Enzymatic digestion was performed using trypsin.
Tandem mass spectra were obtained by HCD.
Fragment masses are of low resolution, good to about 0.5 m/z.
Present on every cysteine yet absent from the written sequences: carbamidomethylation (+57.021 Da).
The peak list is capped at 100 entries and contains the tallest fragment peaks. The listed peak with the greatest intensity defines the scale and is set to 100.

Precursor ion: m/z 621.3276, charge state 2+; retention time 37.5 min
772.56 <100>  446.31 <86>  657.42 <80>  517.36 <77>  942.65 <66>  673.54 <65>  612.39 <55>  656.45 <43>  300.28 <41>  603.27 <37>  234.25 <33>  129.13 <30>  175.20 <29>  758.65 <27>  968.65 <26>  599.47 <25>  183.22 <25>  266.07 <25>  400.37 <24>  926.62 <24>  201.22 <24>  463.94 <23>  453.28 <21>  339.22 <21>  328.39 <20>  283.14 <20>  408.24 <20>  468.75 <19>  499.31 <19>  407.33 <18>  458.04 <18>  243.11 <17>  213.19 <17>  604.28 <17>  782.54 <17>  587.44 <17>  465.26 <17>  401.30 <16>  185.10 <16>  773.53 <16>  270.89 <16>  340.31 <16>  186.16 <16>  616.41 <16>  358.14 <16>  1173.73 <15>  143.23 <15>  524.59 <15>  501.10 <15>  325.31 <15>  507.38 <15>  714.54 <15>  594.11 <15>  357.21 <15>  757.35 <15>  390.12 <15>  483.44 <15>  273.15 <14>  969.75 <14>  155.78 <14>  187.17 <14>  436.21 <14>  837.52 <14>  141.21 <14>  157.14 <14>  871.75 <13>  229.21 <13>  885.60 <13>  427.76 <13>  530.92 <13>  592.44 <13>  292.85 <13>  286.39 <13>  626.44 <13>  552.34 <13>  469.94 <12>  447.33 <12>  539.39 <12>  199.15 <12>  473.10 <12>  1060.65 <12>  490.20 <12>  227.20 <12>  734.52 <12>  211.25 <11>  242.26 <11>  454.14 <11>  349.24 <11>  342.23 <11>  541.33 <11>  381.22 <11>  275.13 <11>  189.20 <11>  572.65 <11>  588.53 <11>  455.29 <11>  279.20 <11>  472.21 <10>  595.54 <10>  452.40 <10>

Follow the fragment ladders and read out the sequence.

Precursor m/z 621.3276, charge 2+, neutral mass 1240.641 Da.

The y series goes from the C-terminus, and its starting value is water plus a proton (19.018):
y2 234.25: +215.23 = a gap, perhaps K/Q + S, or N + T
y3 349.24: +114.99 = D
y4 446.31: +97.07 = P
y5 517.36: +71.05 = A
y6 616.41: +99.05 = V
y7 673.54: +57.13 = G
y8 772.56: +99.02 = V
y9 885.60: +113.04 = L/I
y10 942.65: +57.05 = G
Delta (MH+ - last y): 299.00 = a gap, perhaps L/I + W

b ions, from the N-terminus, starting at a proton (1.007):
b? 300.28: +299.27 = a gap, perhaps L/I + W
b? 357.21: +56.93 = G
b? 626.44: +269.23 = a gap, perhaps L/I + R

The steps fix [299.27]GLVGVAPD[215.23], where a mass stands for residues that they leave open. L is written for L/I.

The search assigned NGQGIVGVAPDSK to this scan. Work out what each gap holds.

NGQ weighs 299.123, for the gap of 299.27.
SK weighs 215.127, for the gap of 215.23.
Total: 1240.641 Da calculated, 1240.641 Da from the precursor.

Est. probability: 99%
Ion assignments:
m/z 234.25: y2
m/z 349.24: y3
m/z 446.31: y4
m/z 517.36: y5
m/z 616.41: y6
m/z 673.54: y7
m/z 772.56: y8
m/z 885.60: y9
m/z 942.65: y10
m/z 300.28: b3
m/z 357.21: b4
m/z 626.44: b7
m/z 656.45: y7-NH3
m/z 283.14: b3-NH3
m/z 339.22: b4-H2O
m/z 452.40: b5-H2O
m/z 453.28: b5-NH3
m/z 552.34: b6-NH3
m/z 612.39: precursor-H2O 2+
m/z 447.33: y4 M+1
m/z 773.53: y8 M+1